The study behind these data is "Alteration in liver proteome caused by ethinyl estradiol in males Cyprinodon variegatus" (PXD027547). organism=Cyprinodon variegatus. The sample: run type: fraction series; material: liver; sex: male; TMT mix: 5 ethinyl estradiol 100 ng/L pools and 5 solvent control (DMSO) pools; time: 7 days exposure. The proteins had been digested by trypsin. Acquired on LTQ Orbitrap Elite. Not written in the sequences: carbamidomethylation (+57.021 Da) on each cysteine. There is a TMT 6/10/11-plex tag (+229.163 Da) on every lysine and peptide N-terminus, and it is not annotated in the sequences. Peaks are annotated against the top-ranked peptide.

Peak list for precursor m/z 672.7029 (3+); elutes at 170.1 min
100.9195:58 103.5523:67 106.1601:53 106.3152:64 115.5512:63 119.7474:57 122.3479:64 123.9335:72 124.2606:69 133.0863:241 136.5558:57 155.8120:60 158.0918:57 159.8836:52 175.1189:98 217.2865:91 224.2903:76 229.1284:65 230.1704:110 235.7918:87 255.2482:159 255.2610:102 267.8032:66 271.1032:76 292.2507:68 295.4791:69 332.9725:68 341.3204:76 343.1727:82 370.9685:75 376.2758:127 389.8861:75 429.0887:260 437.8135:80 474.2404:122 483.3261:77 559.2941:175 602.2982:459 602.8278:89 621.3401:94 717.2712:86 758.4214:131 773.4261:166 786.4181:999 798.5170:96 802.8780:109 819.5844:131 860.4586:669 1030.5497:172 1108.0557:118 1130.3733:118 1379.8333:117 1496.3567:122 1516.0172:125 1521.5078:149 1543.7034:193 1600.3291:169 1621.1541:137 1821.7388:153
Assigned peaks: y1 (175.1189); y5 (559.2941); y7 (773.4261); y8 (860.4586); b2 (474.2404); b4 (602.2982); b6 (786.4181); y1-NH3 (158.0918); y2-NH3 (229.1284); y3-NH3 (343.1727); a6 (758.4214); tag ion (230.1704)
Rank 1: EDGAAILSAVSTIAQNAR (90%)
Modified residues: only the fixed ones | Elemental formula: C82[13C]4H147N24[15N]O30 | Calculated monoisotopic mass: 2015.0850 Da | Precursor error: +0.9 ppm | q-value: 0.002 | Protein: NADH-ubiquinone oxidoreductase 75 kDa subunit, mitochondrial (A0A3Q2FNI3) | Position in protein: 488-505 | Observed mass: 2015.087 Da